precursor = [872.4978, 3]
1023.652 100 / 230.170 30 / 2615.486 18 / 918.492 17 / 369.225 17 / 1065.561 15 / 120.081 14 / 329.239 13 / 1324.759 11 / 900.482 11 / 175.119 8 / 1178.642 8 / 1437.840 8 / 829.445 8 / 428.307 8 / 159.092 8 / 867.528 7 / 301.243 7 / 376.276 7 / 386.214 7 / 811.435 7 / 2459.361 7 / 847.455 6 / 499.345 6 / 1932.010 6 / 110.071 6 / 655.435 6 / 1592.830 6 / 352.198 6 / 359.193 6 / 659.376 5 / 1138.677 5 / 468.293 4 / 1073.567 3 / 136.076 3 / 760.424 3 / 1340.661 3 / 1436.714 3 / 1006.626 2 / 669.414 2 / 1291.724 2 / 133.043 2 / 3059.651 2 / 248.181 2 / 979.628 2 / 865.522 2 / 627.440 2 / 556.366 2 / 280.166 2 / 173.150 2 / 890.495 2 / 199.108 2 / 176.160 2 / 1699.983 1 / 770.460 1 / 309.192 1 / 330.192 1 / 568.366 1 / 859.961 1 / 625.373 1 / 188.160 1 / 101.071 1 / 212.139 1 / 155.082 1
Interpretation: (+229.16)-VVAC(+57.02)TSAFLLWDPTK(+229.16)VPPR
Match probability: 0.99
Modified residues: a TMT 6/10/11-plex tag on the N-terminus, carbamidomethylation on C4 and a TMT 6/10/11-plex tag on K15
Chemical formula: C116[13C]8H197N27[15N]2O30S
Calculated mass: 2614.4711 Da
Intensity explained: 79%
Species: Homo sapiens
Labelled peaks: 175.12 -> y1+, 369.23 -> y3+, 468.29 -> y4+, 1023.65 -> y7+, 1138.68 -> y8+, 1324.76 -> y9+, 1437.84 -> y10+, 329.24 -> b1+, 428.31 -> b2+, 499.35 -> b3+, 659.38 -> b4+, 760.42 -> b5+, 847.46 -> b6+, 918.49 -> b7+, 1065.56 -> b8+, 1178.64 -> b9+, 1291.72 -> b10+, 1592.83 -> b12+, 352.20 -> y3-NH3+, 1006.63 -> y7-NH3+, 829.45 -> b6-H2O+, 900.48 -> b7-H2O+, 301.24 -> a1+, 890.50 -> a7+, 2615.49 -> parent+, 199.11 -> int(PT), 556.37 -> int(PTK(+229.16)), 655.44 -> int(PTK(+229.16)V), 120.08 -> immonium F, 133.04 -> immonium C(cam), 159.09 -> immonium W, 230.17 -> intact tag

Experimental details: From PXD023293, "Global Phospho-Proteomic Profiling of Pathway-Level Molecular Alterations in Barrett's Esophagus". The sample is from Homo sapiens. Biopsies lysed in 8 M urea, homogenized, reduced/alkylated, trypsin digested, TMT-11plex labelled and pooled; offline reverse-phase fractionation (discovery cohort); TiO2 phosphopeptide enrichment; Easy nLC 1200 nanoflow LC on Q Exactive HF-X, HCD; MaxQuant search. Recorded for this sample: material: esophageal biopsy; multiplexed: Barrett's esophagus, paired adjacent normal and non-Barrett's control biopsies. The digestion used trypsin. Mass spectrometer used: Q Exactive HF-X. These are deconvoluted peaks, so an ion of higher charge, the precursor included, can appear at its 1+ m/z.